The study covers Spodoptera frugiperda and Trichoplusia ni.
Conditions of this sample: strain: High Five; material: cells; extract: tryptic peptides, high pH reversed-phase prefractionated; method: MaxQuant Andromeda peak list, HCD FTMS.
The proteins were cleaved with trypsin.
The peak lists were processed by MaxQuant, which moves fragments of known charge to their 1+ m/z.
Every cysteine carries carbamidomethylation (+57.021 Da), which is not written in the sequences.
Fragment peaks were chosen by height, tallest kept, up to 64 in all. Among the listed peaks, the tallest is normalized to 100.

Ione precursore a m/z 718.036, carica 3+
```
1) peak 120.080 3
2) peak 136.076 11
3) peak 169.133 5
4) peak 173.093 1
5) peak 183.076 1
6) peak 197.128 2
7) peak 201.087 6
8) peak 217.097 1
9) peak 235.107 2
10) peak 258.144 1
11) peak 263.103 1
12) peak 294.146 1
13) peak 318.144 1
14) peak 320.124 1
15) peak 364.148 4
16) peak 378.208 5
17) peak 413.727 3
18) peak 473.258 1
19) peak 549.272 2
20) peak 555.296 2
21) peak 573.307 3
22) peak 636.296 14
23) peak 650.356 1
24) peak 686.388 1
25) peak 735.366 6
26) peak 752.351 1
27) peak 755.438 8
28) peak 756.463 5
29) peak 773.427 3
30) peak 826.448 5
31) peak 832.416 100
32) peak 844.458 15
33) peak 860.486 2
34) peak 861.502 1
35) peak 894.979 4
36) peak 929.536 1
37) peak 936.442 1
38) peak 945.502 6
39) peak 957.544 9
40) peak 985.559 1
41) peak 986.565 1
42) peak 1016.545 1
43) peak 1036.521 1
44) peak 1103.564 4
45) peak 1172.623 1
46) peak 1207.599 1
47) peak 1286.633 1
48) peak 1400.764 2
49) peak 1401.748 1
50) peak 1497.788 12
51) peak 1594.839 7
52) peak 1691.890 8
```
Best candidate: EAYPPPPPSLSALPVSSASER (prob. 99%)
PTMs: none | Elemental formula: C96H150N24O32 | Monoisotopic mass: 2151.0848 Da | Bonds covered: 14 of 20 | Precursor neutral mass: 2151.086 Da
Fragment ions:
ion	m/z
Y immonium	136.076
internal PV-CO	169.133
a2	173.093
b2-H2O	183.076
internal PV	197.128
b2	201.087
internal AY	235.107
b3	364.148
y9²⁺	473.258
y5	549.272
internal PPPPPS	573.307
y6	636.296
y7	735.366
b7	752.351
y8	832.416
y18²⁺	894.979
b9	936.442
y9	945.502
y10	1016.545
y11	1103.564
b12	1207.599
y13-NH3	1286.633
y14	1400.764
y15	1497.788
y16	1594.839
y17	1691.890